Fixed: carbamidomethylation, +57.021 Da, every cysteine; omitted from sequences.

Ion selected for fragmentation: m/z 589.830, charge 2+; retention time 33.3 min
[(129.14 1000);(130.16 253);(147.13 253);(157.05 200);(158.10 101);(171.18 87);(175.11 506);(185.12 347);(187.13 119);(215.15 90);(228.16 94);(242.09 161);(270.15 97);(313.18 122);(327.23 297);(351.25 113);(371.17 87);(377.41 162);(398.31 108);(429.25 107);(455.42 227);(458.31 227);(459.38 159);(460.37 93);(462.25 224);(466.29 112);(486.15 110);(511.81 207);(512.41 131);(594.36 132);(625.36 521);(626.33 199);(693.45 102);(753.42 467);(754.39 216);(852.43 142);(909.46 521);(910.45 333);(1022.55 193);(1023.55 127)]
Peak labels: 175.11 -> y1 +R, 462.25 -> y4 +ATD, 625.36 -> y5 +Y, 313.18 -> y5(2+), 753.42 -> y6 +K, 377.41 -> y6(2+), 852.43 -> y7 +V, 909.46 -> y8 +G, 455.42 -> y8(2+), 1022.55 -> y9 +I, 511.81 -> y9(2+), 157.05 -> b2 +GV, 270.15 -> b3 +I, 327.23 -> b4 +G, 129.14 -> a2, 242.09 -> a3, 398.31 -> a5, 626.33 -> y5 M+1, 754.39 -> y6 M+1, 910.45 -> y8 M+1, 1023.55 -> y9 M+1
Call: GVIGVKYATDR
Assignment confidence: very high
Mods: none
Formula: C52H87N15O16
Calculated mass: 1177.6455 Da
Share of listed intensity explained: 69%
Backbone bonds with an ion: 7 of 10
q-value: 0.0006
Precursor neutral mass: 1177.645 Da
Order not shown by the fragments: G1-V2, A8-D10

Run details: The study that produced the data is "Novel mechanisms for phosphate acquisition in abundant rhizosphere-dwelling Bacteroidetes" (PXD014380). Sample source (organism): Flavobacterium sp. 316. Sample conditions: strain: DSM2064 (UW101); treatment: phosphate deplete; dose: 50 µM KH2PO4; medium: Minimal A medium with glucose. enzyme=trypsin. The spectra were recorded on Orbitrap Fusion ETD. Fragment tolerance: 0.5 m/z.